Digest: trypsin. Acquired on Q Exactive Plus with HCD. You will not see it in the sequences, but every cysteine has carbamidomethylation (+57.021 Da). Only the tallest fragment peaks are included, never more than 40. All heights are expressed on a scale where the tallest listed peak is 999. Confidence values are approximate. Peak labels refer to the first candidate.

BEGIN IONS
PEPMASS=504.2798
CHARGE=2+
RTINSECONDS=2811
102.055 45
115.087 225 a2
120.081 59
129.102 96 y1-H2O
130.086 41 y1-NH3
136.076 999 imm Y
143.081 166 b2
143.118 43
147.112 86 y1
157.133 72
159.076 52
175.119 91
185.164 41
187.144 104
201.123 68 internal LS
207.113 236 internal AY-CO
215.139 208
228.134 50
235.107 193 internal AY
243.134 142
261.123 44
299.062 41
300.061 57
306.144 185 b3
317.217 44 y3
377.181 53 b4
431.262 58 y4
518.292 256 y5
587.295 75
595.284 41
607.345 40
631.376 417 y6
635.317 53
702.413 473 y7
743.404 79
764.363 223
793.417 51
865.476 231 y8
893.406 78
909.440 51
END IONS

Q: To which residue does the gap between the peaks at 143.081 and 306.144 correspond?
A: Taking the difference yields 163.063, in agreement with tyrosine (Y), residue mass 163.063.

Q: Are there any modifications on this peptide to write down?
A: Negative.

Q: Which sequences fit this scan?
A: AAYALSNGLK
Est. probability: 0.99